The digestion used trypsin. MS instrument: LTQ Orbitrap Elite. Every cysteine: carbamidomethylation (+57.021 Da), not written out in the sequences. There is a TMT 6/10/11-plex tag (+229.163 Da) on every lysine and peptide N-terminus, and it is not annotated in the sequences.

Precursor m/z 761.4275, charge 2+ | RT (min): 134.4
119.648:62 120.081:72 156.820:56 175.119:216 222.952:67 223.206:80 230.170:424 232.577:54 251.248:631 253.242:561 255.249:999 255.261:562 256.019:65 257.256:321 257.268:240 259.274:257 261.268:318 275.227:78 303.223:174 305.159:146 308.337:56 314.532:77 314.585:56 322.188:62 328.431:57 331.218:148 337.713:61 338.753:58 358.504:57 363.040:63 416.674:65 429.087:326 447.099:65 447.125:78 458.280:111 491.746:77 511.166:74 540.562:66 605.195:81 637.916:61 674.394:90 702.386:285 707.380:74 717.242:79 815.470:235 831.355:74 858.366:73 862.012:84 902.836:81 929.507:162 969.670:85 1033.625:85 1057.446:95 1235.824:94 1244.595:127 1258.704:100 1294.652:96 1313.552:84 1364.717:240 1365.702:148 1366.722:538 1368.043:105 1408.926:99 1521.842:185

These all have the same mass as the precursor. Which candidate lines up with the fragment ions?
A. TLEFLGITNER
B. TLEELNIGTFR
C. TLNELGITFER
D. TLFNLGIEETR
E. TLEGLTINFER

Answer: B
Matched fragment ions of the b and y series: 2 for A, 7 for B, 2 for C, 2 for D and 2 for E.

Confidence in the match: 99%
Labelled peaks: 120.081 = F immonium, 175.119 = y(1), 230.170 = whole tag, 303.223 = a(1), 305.159 = y(2)-17, 322.188 = y(2), 331.218 = b(1), 674.394 = a(4), 702.386 = b(4), 707.380 = y(6), 815.470 = b(5), 929.507 = b(6), 1521.842 = parent